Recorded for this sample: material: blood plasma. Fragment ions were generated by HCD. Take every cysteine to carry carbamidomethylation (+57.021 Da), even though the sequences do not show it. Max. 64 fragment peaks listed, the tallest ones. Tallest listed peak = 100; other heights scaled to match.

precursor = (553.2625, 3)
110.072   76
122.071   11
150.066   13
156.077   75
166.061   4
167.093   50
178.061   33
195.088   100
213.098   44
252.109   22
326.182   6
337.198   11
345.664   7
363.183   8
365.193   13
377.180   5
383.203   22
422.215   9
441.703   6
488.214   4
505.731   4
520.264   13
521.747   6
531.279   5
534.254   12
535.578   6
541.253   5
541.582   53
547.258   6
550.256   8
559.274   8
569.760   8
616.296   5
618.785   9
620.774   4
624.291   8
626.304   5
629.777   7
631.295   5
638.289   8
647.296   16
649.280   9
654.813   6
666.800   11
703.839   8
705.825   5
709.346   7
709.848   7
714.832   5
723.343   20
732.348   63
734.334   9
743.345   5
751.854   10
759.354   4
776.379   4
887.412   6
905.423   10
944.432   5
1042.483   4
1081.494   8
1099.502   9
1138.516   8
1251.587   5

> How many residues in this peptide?
16 residues.

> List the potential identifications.
GHGLGHGHEQQHGLGH
Conf.: near certain, 99%
Not ruled out: none in contention

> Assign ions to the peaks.
- 110.072: imm. H
- 156.077: y(1)
- 167.093: a(2)
- 195.088: b(2)
- 213.098: y(2)
- 252.109: b(3)
- 326.182: y(3)
- 337.198: a(4)
- 365.193: b(4)
- 377.180: b(8)++
- 383.203: y(4)
- 422.215: b(5)
- 441.703: b(9)++
- 505.731: b(10)++
- 520.264: y(5)
- 521.747: y(9)++
- 531.279: a(6)
- 534.254: y(15)+++
- 547.258: parent-H2O+++
- 550.256: y(10)++
- 559.274: b(6)
- 569.760: b(11)++
- 616.296: b(7)
- 618.785: y(11)++
- 629.777: b(12)-NH3++
- 631.295: y(6)-NH3
- 638.289: b(12)++
- 647.296: y(12)++
- 666.800: b(13)++
- 703.839: y(13)++
- 714.832: b(14)-NH3++
- 723.343: b(14)++
- 732.348: y(14)++
- 743.345: b(15)-NH3++
- 751.854: b(15)++
- 759.354: y(7)-NH3
- 776.379: y(7)
- 887.412: y(8)-H2O
- 905.423: y(8)
- 1042.483: y(9)
- 1081.494: y(10)-H2O
- 1099.502: y(10)
- 1138.516: b(11)